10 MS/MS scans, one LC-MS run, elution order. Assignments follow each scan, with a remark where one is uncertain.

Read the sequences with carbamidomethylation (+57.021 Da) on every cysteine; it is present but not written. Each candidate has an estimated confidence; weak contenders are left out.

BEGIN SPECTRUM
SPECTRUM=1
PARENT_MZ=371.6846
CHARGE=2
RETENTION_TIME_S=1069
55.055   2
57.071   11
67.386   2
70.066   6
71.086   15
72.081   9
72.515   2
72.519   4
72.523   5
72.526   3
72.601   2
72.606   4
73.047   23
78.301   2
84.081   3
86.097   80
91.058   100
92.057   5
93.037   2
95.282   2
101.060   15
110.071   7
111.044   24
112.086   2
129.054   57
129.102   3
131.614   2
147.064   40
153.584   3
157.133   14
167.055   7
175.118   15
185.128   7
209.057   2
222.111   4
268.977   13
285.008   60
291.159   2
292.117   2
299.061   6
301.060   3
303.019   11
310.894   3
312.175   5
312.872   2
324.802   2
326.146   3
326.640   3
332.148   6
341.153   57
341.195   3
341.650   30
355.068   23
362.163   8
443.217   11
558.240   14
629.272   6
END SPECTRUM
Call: unassigned
Neutral mass: 741.355 Da

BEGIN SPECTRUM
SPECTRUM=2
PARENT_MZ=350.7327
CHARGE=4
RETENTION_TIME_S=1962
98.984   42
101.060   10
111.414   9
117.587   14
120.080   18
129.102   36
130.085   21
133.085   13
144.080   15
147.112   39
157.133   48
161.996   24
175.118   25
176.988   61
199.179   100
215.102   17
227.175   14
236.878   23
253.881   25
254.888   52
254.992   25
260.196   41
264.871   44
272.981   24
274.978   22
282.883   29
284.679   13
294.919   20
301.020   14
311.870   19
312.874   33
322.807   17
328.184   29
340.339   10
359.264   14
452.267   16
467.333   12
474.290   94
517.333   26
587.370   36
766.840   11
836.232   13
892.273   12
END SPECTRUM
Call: no confident match
Neutral mass: 1398.902 Da

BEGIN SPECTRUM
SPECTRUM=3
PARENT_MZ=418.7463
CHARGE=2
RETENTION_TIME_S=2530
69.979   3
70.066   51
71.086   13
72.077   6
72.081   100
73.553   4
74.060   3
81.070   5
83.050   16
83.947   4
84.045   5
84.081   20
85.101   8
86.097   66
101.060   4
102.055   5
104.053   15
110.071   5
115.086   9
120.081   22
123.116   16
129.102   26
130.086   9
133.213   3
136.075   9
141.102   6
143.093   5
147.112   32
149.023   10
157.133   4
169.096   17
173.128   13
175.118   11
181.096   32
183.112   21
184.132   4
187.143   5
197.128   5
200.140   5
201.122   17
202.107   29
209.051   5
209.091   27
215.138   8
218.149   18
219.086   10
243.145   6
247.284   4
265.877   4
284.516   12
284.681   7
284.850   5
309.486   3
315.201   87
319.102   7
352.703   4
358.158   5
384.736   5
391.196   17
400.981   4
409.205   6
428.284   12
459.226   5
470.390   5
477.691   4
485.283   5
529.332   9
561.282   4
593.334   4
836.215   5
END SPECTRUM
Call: unknown
Neutral mass: 835.478 Da

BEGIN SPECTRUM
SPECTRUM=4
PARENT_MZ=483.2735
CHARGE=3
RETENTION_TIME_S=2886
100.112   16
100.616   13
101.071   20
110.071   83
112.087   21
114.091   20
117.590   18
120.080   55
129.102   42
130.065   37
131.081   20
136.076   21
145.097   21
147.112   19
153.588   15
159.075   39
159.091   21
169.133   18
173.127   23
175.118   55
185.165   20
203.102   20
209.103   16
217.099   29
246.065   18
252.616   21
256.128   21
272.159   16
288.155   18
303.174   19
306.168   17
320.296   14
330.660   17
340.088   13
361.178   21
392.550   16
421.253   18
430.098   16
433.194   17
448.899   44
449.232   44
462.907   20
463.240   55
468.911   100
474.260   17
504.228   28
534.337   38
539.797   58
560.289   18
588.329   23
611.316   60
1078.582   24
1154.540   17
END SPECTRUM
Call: no peptide assigned
Neutral mass: 1446.799 Da

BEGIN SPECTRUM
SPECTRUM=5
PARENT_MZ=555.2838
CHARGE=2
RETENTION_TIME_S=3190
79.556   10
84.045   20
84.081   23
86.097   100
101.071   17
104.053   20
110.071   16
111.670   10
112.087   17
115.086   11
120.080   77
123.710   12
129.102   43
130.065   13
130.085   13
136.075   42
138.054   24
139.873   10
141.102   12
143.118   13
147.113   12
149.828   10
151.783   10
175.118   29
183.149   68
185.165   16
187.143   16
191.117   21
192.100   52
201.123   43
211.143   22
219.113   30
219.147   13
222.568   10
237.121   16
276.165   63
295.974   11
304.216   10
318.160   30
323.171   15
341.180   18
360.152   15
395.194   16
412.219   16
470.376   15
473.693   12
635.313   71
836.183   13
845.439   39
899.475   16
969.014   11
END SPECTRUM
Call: not identified
Neutral mass: 1108.553 Da

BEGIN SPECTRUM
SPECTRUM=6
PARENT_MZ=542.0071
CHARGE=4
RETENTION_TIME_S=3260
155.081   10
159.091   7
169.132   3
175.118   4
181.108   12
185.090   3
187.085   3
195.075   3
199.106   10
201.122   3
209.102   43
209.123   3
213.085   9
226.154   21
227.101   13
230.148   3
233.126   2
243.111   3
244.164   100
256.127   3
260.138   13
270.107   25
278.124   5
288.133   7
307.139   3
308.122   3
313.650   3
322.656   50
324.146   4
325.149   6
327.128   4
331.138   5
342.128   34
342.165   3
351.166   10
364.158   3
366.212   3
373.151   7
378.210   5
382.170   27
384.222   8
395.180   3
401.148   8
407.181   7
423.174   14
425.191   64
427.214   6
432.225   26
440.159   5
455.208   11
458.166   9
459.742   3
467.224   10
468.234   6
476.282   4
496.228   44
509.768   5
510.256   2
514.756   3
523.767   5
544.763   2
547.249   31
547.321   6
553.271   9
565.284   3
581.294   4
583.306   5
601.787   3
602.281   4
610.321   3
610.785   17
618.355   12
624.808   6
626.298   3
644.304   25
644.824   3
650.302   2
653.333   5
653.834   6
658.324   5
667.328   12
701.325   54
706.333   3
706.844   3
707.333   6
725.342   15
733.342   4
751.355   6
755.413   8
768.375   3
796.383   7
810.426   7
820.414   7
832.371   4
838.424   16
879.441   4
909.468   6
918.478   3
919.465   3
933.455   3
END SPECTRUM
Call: TWHAPGTKPEDLMGPDGMPK
How sure: confident
Alternatives: none
Mods: none | Chemical formula: C95H145N25O29S2 | Share of listed intensity explained: 70% | Protein: Exo-alpha-sialidase (NITMOv2_0447, A0A0K2G7E8) | Neutral mass: 2163.999 Da
Assigned peaks: 244.164 y2 | 432.225 y4 | 547.249 y5 | 644.304 y6 | 322.656 y6++ | 701.325 y7 | 351.166 y7++ | 832.371 y8 | 288.133 b2 | 425.191 b3 | 496.228 b4 | 650.302 b6 | 751.355 b7 | 879.441 b8 | 553.271 b10++ | 610.785 b11++ | 667.328 b12++ | 226.154 y2-H2O | 626.298 y6-H2O | 313.650 y6-H2O++ | 407.181 b3-H2O | 733.342 b7-H2O | 544.763 b10-NH3++ | 658.324 b12-H2O++ | 260.138 a2 | 468.234 a4 | 155.081 internal PG | 181.108 internal HA-CO | 185.090 internal PD-CO | 199.106 internal PE-CO | 209.102 internal HA | 213.085 internal PD | 227.101 internal PE | 230.148 internal TK | 256.127 internal PGT | 270.107 internal GPD | 324.146 internal WH | 327.128 internal GPDG | 342.128 internal PED | 384.222 internal PGTK | 395.180 internal WHA | 401.148 internal MGPD | 455.208 internal PEDL | 159.091 immonium W

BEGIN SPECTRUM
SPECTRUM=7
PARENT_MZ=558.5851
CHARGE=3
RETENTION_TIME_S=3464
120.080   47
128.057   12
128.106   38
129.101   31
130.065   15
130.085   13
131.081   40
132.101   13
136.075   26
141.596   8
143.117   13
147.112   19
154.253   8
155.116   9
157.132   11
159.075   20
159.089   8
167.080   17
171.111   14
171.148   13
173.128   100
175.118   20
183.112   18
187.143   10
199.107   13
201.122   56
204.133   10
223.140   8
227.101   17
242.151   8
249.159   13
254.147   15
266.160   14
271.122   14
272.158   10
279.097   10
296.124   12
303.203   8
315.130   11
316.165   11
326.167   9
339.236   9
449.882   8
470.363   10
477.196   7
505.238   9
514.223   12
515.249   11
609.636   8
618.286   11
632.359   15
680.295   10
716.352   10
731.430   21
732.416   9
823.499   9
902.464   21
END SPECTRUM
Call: unknown
Neutral mass: 1672.733 Da

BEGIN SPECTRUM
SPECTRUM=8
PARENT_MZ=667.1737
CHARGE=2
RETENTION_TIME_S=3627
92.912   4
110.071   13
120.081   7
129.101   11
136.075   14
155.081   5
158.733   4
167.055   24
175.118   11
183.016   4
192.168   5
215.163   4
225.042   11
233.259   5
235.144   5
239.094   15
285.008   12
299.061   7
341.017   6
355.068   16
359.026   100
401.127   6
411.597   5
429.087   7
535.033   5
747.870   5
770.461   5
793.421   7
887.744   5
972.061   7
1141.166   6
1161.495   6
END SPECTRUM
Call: no reliable match
Neutral mass: 1332.333 Da

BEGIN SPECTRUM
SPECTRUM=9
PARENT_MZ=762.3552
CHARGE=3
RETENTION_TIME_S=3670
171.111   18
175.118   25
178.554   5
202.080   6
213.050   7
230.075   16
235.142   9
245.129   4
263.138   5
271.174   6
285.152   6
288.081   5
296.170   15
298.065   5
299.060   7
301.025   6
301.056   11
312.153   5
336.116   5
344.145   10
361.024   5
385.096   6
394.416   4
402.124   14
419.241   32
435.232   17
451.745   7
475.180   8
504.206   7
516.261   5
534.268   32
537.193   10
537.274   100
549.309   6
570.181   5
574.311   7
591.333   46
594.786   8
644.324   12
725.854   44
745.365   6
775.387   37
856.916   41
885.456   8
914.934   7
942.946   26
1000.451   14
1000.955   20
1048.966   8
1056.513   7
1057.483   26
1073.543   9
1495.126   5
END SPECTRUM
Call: unknown
Neutral mass: 2284.044 Da

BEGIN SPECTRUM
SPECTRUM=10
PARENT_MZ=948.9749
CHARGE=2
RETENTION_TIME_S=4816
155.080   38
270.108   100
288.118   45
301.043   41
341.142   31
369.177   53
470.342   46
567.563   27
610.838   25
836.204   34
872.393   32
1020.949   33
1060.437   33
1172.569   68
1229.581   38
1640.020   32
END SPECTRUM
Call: DATVAPLGPPVCDAMAIAK
How sure: possible
Alternatives: none
Neutral mass: 1895.935 Da
Assigned peaks: 1172.569 y11 | 1229.581 y12 | 288.118 b3 | 270.108 b3-H2O | 369.177 b4-H2O | 155.080 internal GP

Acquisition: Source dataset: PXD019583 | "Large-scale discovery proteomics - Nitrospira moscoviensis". The specimen is from Nitrospira moscoviensis. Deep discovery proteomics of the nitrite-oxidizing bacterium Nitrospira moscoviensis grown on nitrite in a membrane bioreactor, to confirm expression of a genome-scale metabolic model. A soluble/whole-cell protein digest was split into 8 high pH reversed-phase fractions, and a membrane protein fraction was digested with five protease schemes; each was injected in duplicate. Sample conditions: run type: fraction series; strain: M-1; genome: NZ_CP011801.1; material: cells; medium: NOB mineral salts medium with nitrite; setting: membrane bioreactor, steady state; extract: soluble protein fraction, high pH reversed-phase fractionated; fraction: high pH fraction 5. Protein digestion was performed with trypsin. Acquisition was done on Q Exactive.